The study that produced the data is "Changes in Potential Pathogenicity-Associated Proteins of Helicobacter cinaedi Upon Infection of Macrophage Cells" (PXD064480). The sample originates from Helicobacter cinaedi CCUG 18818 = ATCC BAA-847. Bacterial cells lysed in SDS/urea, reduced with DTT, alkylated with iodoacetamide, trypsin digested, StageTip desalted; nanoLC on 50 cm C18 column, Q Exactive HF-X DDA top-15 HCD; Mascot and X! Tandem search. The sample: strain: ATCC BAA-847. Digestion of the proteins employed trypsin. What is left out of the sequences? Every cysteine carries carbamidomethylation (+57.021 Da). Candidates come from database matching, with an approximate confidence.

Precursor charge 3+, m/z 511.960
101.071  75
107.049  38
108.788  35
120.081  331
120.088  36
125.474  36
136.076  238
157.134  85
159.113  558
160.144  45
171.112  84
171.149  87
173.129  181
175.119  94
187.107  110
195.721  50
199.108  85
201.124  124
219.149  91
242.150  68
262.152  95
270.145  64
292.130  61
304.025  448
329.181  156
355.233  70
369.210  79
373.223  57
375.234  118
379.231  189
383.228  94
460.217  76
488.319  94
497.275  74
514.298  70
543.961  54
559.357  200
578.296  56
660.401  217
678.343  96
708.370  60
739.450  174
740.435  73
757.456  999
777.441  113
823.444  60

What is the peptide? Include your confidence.
1. SVSLQYVPTAILSR	secure

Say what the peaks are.
imm Q at 101.07, imm Y at 136.08, a2+ at 159.11, internal PT-CO at 171.11, internal SL-CO at 173.13, y1+ at 175.12, b2+ at 187.11, internal PT at 199.11, internal SL at 201.12, internal LQ at 242.15, y2+ at 262.15, internal PTA at 270.15, internal QY at 292.13, internal SLQ at 329.18, b4-H2O+ at 369.21, y3+ at 375.23, y7++ at 379.23, internal PTAI at 383.23, y4+ at 488.32, b5-H2O+ at 497.28, y5+ at 559.36, y6+ at 660.40, b6+ at 678.34, y7-H2O+ at 739.45, y7-NH3+ at 740.44, y7+ at 757.46

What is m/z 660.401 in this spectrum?
The peak at m/z 660.401 comes from y6+, that is, the last 6 residues (TAILSR), charge 1+.

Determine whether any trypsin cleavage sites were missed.
Missed cleavages: none.

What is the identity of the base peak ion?
You are looking at y7+ at m/z 757.456, which corresponds to the last 7 residues (PTAILSR), charge 1+.

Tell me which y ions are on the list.
y1, y2, y3, y4, y5, y6 and y7.